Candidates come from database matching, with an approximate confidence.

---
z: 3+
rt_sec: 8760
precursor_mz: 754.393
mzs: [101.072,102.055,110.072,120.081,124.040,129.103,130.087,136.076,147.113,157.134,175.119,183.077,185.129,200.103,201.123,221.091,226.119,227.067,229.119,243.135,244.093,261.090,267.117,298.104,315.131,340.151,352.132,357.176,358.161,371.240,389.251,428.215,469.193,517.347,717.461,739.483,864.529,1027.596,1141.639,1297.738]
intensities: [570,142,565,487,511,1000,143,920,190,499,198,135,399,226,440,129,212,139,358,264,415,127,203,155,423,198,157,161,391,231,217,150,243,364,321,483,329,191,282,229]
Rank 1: IAQDLEMYGVNYFSIKNKK
Posterior probability: 99%
Other candidates: none close
Modified residues: none; Formula: C103H161N25O30S; Monoisotopic mass: 2260.1562 Da; Cleavages seen: 10 of 18; Source protein: Moesin (MSN, P26038); Stretches of unproven order: I1-A2, Q3-D4, L5-Y8, G9-V10, S14-I15, N17-K18
Assignments: 101.072 (Imm-Q), 102.055 (Imm-E), 120.081 (Imm-F), 129.103 (y1-H2O), 130.087 (y1-NH3), 136.076 (Imm-Y), 147.113 (y1), 157.134 (a2), 185.129 (b2), 315.131 (int. AQD), 340.151 (int. DLE-H2O), 352.132 (int. MYG), 357.176 (int. QDL), 358.161 (int. DLE), 371.240 (y3-H2O), 389.251 (y3), 428.215 (b4), 517.347 (y4), 717.461 (y6), 864.529 (y7), 1027.596 (y8), 1141.639 (y9), 1297.738 (y11)

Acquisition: The origin of the sample is Homo sapiens. The sample: material: peripheral blood mononuclear cells; treatment: untreated control; extract: cytoplasmic proteins; method: LC-MS/MS, Q Exactive. The proteins underwent trypsin digestion. The method of fragmentation was HCD.